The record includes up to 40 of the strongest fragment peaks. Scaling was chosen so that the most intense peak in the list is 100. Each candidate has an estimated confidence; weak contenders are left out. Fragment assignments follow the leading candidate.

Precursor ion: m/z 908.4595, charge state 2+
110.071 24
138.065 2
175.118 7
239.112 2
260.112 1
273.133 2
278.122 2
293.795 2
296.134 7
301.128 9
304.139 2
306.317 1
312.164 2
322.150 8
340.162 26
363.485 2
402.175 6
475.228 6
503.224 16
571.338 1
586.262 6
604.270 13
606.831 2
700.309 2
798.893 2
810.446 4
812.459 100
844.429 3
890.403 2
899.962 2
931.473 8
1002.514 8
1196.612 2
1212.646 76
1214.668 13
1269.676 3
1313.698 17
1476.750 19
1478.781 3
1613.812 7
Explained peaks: y1 (175.118); y8 (931.473); y9 (1002.514); y11 (1212.646); y11++ (606.831); y12 (1313.698); y13 (1476.750); y14 (1613.812); b3 (340.162); b4 (503.224); b5 (604.270); y14-NH3++ (798.893); b3-H2O (322.150); b5-H2O (586.262); a3 (312.164); a4 (475.228); TH internal (239.112); HY-CO internal (273.133); HY internal (301.128); THY internal (402.175); imm. H (110.071)
Suggested sequence: TTHYTPLAC[+57.0215]GSNPLKR [probable, 90%]
PTMs: carbamidomethylation on C9
Molecular formula: C78H126N24O24S
Monoisotopic mass: 1814.9098 Da
Precursor mass error: -2.9 ppm
Bond coverage: 7 of 15
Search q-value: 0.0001
Protein: H/ACA ribonucleoprotein complex subunit DKC1 (DKC1, O60832)
Stretches of unproven order: P6-L7, C9-K15

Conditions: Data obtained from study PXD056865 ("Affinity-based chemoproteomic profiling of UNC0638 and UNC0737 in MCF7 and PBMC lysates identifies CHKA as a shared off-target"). The biological source of the sample is Homo sapiens. Sample conditions: strain: peripheral blood mononuclear cells; material: whole cell lysate; extract: affinity pull-down on immobilised UNC0965 (biotinylated UNC0638). Protein cleavage by trypsin. Acquisition was done on Q Exactive. Fragment peaks have been charge-reduced to 1+ wherever their charge could be determined.